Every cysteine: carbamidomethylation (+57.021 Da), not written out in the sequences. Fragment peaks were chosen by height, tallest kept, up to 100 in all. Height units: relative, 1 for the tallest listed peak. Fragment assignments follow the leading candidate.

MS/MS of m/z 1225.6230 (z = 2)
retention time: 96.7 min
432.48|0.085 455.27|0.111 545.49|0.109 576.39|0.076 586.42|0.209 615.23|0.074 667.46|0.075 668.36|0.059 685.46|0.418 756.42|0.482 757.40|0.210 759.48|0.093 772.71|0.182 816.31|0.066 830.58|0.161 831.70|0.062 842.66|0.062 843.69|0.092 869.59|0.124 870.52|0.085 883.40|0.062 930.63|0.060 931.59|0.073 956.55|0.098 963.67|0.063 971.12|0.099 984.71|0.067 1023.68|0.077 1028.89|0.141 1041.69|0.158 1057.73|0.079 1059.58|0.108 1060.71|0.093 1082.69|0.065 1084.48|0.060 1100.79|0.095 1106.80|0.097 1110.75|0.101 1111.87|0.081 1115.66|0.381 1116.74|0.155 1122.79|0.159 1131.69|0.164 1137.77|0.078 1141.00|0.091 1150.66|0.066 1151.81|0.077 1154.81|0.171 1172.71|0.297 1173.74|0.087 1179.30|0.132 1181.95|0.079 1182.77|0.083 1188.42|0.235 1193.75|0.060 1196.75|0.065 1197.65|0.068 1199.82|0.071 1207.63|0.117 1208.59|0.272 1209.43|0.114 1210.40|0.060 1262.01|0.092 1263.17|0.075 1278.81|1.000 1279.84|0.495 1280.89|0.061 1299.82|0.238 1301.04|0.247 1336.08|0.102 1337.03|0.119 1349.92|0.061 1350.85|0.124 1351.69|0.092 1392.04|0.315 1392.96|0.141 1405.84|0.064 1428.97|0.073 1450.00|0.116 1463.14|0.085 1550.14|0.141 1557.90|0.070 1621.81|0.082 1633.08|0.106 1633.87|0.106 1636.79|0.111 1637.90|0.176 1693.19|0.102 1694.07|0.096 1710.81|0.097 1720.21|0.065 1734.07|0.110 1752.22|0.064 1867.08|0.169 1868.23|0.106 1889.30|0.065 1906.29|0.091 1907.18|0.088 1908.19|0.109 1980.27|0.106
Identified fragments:
y4: 432.48
y5 +L: 545.49
y7 +NI: 772.71
y8 +A: 843.69
y10 +NA: 1028.89
y11 +S: 1115.66
y12 +Y: 1278.81
y13 +I: 1392.04
y14 +A: 1463.14
y15 +S: 1550.14
y17 +DS: 1752.22
y18 +D: 1867.08
y19 +L: 1980.27
b11: 1059.58
b12 +I: 1172.71
y17-H2O: 1734.07
b9-H2O: 883.40
b11-H2O: 1041.69
b14-NH3: 1405.84
b12-H2O or y22^2: 1154.81
b11+i: 1060.71
y11+i: 1116.74
b12+i: 1173.74
y12+i: 1279.84
y13+i: 1392.96
y18+i: 1868.23
Suggested sequence: AAAAWLDDSSAIYSNAANILGVEK
Confidence in the match: very strong, 99%
Mods: none
Chemical formula: C108H168N28O37
Calculated monoisotopic mass: 2449.2125 Da
Mass error: +7.7 ppm
Protein match: Outer membrane protein P1 (MXAN_7040, Q1CWS0)
Species: Myxococcus xanthus
Measured neutral mass: 2449.231 Da

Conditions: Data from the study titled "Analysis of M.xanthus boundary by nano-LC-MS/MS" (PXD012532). The sample was sourced from Myxococcus xanthus DK 1622. Cleavage enzyme: trypsin. MS instrument: LTQ Orbitrap Velos | fragmentation: CID. Low-resolution MS/MS; allow 0.5 m/z on fragment masses.